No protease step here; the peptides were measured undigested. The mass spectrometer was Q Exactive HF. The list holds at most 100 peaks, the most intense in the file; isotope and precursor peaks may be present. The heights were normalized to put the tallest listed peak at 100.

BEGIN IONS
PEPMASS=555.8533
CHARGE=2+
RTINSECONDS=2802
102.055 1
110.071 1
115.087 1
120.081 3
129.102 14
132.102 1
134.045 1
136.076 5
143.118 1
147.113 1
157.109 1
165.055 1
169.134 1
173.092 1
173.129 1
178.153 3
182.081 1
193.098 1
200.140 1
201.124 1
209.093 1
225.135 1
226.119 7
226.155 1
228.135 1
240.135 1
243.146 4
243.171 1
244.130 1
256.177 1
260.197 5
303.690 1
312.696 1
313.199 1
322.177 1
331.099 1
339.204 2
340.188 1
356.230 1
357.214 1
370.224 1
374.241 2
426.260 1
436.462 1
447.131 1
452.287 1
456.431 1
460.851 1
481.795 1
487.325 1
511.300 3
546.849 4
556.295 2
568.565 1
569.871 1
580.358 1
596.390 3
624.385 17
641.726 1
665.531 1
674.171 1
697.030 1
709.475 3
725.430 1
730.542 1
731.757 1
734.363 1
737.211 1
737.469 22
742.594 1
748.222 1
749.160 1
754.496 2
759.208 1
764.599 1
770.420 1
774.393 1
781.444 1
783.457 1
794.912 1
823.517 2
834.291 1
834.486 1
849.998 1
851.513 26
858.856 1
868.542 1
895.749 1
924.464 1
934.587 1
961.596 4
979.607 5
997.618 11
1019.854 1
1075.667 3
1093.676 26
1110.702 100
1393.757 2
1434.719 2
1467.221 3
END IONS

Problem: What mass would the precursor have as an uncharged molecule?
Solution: A neutral mass of 1109.692 Da follows from (m/z − 1.00728) × 2.

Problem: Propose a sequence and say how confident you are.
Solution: RVGPTILNKI
Confidence: firm, 99%

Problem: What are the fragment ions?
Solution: 132.102 (y1), 260.197 (y2), 374.241 (y3), 487.325 (y4), 256.177 (b2), 313.199 (b3), 511.300 (b5), 624.385 (b6), 312.696 (b6^2+), 737.469 (b7), 851.513 (b8), 426.260 (b8^2+), 979.607 (b9), 243.171 (y2-NH3), 356.230 (y3-H2O), 357.214 (y3-NH3), 303.690 (b6-H2O^2+), 834.486 (b8-NH3), 961.596 (b9-H2O), 481.795 (b9-NH3^2+), 596.390 (a6), 709.475 (a7), 823.517 (a8), 546.849 (precursor-H2O^2+), 1110.702 (precursor)

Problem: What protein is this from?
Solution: Folliculin (FLCN, Q8NFG4), residues 477 to 486.